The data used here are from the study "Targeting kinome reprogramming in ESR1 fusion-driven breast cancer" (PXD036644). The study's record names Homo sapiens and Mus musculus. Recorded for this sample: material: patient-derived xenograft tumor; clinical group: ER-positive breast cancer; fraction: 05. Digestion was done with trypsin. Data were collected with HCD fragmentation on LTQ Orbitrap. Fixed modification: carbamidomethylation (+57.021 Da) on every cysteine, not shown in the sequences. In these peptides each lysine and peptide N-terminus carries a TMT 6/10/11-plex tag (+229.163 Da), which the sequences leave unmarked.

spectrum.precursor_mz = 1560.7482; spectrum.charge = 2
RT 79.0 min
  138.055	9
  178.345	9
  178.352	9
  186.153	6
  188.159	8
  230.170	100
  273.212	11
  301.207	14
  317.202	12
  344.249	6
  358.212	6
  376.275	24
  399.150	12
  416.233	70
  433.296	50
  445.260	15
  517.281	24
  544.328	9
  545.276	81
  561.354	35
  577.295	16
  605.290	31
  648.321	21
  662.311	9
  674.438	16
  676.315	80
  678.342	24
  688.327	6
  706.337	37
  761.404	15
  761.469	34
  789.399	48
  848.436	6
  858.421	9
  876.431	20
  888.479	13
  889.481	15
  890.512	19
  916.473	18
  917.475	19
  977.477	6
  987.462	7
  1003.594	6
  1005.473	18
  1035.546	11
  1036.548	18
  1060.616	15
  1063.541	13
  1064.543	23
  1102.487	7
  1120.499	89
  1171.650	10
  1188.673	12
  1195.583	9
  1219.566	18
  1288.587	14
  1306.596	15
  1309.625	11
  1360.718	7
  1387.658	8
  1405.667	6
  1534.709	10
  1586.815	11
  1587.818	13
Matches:
1) ADEMLSEDVSVEPEGDQGLESLQGK (probable, 90%)
Calculated mass: 3119.5222 Da | Mass error: -12.9 ppm | Bonds covered: 22 of 24 | Measured neutral mass: 3119.482 Da
Ions assigned:
mz,ion
230.170,tag ion
273.212,a1
301.207,b1
376.275,y1
399.150,internal-PEGD
416.233,b2
433.296,y2
517.281,a3
544.328,y3-NH3
545.276,b3
561.354,y3
648.321,a4
674.438,y4
676.315,b4
761.404,a5
761.469,y5
789.399,b5
848.436,a6
876.431,b6
890.512,y6
977.477,a7
987.462,b7-H2O
1003.594,y7
1005.473,b7
1060.616,y8
1102.487,b8-H2O
1120.499,b8
1171.650,y9-NH3
1188.673,y9
1219.566,b9
1288.587,b10-H2O
1306.596,b10
1360.718,y11
1387.658,b11-H2O
1405.667,b11
1534.709,b12
1586.815,y13
1587.818,y13 13C